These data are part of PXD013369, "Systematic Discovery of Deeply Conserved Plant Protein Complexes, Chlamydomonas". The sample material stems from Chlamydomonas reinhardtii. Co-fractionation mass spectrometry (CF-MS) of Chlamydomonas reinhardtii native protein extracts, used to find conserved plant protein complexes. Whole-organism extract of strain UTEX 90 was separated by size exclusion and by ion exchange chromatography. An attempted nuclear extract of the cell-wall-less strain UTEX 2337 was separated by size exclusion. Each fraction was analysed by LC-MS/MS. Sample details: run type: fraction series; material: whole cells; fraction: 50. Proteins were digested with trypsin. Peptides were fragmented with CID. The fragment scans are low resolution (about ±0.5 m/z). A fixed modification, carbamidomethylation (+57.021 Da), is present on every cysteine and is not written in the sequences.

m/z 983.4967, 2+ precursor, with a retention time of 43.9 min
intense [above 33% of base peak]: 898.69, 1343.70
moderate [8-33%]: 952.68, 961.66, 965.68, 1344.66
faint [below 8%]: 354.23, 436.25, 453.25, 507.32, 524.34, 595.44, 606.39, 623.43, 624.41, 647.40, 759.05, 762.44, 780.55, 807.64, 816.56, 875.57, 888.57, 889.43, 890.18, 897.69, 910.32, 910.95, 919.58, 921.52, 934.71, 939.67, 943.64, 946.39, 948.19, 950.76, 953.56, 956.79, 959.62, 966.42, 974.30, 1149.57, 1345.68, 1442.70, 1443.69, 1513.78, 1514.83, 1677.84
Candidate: AVPGQAVPQQDLDQMVNR
Confidence: 99%
Mods: none | Precursor mass error: +2.6 ppm | Explained intensity: 72% | Species: Chlamydomonas reinhardtii | Neutral mass: 1964.979 Da
Peak annotations:
b(5)-NH3 436.25
b(5) 453.25
b(6)-NH3 507.32
b(6) 524.34
b(7)-NH3 606.39
b(7) 623.43
b(7) M+1 624.41
y(5) 647.40
y(6) 762.44
y(16)++ 898.69
b(10)-NH3 959.62
y(11) 1343.70
y(11) M+1 1344.66
y(12) 1442.70
y(12) M+1 1443.69
y(13) 1513.78
y(13) M+1 1514.83
b(16) 1677.84